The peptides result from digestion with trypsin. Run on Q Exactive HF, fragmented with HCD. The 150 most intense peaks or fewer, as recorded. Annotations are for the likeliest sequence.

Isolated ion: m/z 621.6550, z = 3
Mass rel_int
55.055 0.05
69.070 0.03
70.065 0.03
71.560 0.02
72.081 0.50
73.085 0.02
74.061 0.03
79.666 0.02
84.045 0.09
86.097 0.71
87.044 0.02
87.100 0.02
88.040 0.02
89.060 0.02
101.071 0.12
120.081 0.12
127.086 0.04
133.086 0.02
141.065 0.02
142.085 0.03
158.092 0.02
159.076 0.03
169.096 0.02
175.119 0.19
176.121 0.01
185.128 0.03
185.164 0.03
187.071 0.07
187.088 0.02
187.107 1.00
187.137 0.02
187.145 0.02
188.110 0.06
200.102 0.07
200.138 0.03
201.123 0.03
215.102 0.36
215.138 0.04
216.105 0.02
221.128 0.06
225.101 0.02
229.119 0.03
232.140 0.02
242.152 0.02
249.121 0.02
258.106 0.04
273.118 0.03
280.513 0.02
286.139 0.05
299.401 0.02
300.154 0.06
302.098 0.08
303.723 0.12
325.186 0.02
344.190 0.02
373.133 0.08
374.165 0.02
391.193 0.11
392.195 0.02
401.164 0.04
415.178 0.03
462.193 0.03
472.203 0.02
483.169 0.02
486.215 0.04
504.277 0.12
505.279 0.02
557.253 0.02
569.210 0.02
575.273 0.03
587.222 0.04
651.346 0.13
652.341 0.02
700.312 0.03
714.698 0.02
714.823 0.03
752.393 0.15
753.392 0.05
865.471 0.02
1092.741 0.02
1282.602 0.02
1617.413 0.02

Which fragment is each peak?
V immonium (72.081); V immonium isotope (73.085); T immonium (74.061); Q-17 immonium (84.045); L/I immonium (86.097); L/I immonium isotope (87.100); a1 (88.040); Q immonium (101.071); F immonium (120.081); y1-17 (158.092); int AD-28 (159.076); y1 (175.119); y1 isotope (176.121); int LA (185.128); int AD (187.071); a2 (187.107); int IT-28 (187.145); a2 isotope (188.110); int AQ (200.102); int DL-28 (201.123); b2 (215.102); int IT (215.138); b2 isotope (216.105); int TF-28 (221.128); int DL (229.119); int TF (249.121); int ADA (258.106); y2-17 (273.118); b3 (286.139); int ADL (300.154); int DAD (302.098); int ADAD (373.133); y3-17 (374.165); y3 (391.193); y3 isotope (392.195); b4 (401.164); int DADL (415.178); b5 (472.203); y4 (504.277); y4 isotope (505.279); y5 (651.346); b7 (700.312); y6 (752.393); y6 isotope (753.392); y7 (865.471)

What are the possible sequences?
DVADADLAQVITFLTDR [0.99]

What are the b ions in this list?
b2, b3, b4, b5 and b7.

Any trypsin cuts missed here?
No site was missed.